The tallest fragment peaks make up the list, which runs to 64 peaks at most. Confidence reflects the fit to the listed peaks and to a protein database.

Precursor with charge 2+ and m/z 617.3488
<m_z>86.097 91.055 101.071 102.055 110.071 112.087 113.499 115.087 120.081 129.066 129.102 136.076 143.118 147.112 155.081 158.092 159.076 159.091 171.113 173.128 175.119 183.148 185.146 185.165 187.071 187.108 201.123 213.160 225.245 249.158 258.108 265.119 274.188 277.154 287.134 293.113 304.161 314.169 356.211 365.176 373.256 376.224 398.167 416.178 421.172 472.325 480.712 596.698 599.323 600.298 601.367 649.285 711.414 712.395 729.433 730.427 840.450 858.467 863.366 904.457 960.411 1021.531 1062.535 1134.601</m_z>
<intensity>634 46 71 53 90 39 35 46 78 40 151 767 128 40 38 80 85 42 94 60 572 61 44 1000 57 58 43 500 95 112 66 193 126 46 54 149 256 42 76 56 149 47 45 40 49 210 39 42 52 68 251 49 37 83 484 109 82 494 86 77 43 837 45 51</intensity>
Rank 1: VLYEQEVVVR
ID confidence: almost certain
Modifications: none; Calculated monoisotopic mass: 1232.6765 Da; Share of listed intensity explained: 69%; Backbone bonds with an ion: 7 of 9; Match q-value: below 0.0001; Protein match: SRPBCC family protein (OGH68_06325, A0ABY6I2C1); Residues: 102-111; Species: Streptomyces peucetius; Precursor neutral mass: 1232.683 Da; Order taken from the database: V1-L2, E4-Q5
Peak annotations: 175.12: y1; 274.19: y2; 373.26: y3; 472.33: y4; 601.37: y5; 858.47: y7; 1021.53: y8; 213.16: b2; 376.22: b3; 158.09: y1-NH3; 711.41: y6-H2O; 712.40: y6-NH3; 356.21: y6-H2O²⁺; 840.45: y7-H2O; 185.17: a2; 249.16: int(LY-CO); 258.11: int(EQ); 265.12: int(YE-CO); 277.15: int(LY); 293.11: int(YE); 421.17: int(YEQ); 86.10: immonium L/I; 101.07: immonium Q; 102.06: immonium E; 112.09: immonium R-NH3; 136.08: immonium Y

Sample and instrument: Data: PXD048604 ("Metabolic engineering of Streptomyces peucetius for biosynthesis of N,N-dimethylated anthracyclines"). Taxon: Streptomyces peucetius subsp. caesius. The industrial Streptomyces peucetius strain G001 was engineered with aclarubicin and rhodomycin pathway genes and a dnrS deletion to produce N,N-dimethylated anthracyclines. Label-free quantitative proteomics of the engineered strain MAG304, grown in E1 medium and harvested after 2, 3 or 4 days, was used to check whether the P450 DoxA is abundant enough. Proteins were proteolysed with trypsin. MS2 spectra: HCD, acquired on Q Exactive HF.